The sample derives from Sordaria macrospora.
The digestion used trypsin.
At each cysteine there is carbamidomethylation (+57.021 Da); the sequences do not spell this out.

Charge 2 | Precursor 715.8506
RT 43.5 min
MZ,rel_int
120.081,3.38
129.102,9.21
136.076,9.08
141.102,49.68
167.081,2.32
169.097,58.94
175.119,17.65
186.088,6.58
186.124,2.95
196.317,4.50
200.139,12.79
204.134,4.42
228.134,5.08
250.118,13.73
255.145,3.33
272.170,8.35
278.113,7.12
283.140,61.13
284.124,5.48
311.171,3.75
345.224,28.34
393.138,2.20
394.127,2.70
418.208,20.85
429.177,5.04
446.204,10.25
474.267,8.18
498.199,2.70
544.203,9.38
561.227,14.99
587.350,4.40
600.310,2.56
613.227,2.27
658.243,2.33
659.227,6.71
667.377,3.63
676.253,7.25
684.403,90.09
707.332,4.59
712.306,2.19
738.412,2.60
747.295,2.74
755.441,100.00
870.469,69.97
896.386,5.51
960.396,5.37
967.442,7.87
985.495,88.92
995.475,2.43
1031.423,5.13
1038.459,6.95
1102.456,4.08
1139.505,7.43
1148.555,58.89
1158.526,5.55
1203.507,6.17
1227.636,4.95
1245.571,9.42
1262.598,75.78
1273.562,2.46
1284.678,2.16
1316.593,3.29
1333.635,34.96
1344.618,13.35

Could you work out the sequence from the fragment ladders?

The precursor m/z of 715.8506 at charge 2+ translates to a neutral mass of 1429.687 Da.

y ladder from the C-terminus, baseline water + proton = 19.018:
y1 175.119: +156.101 = R
y3 345.224: +170.105 = a mass that would fit A + V, or G + L/I
y4 474.267: +129.043 = E
y5 587.350: +113.083 = L/I
y6 684.403: +97.053 = P
y7 755.441: +71.038 = A
y8 870.469: +115.028 = D
y9 985.495: +115.026 = D
y10 1148.555: +163.060 = Y
y11 1262.598: +114.043 = N
y12 1333.635: +71.037 = A
Delta (MH+ - last y): 97.06 = P

b ladder, read from the N-terminal end, beginning with a proton (1.007):
b2 169.097: +168.090 = a mass that would fit A + P
b3 283.140: +114.043 = N
b4 446.204: +163.064 = Y
b5 561.227: +115.023 = D
b6 676.253: +115.026 = D
b7 747.295: +71.042 = A

Reading, N- to C-terminus: PANYDDAPLE<170.105>R (unresolved stretches are given as masses). L = Leu or Ile.

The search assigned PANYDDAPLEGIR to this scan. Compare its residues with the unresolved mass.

Gap 170.105 -> GI (170.106)
The peptide's calculated mass is 1429.684 Da.

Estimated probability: 99%
Ion assignments:
mz,ion
175.119,y1
345.224,y3
474.267,y4
587.350,y5
684.403,y6
755.441,y7
870.469,y8
985.495,y9
1148.555,y10
1262.598,y11
1333.635,y12
169.097,b2
283.140,b3
446.204,b4
561.227,b5
676.253,b6
747.295,b7
667.377,y6-NH3
738.412,y7-NH3
1245.571,y11-NH3
429.177,b4-NH3
544.203,b5-NH3
658.243,b6-H2O
659.227,b6-NH3
141.102,a2
255.145,a3
418.208,a4
707.332,parent-NH3²⁺
186.088,AN internal
250.118,NY-CO internal
278.113,NY internal
284.124,DAP internal
393.138,NYD internal
394.127,YDD internal
136.076,imm. Y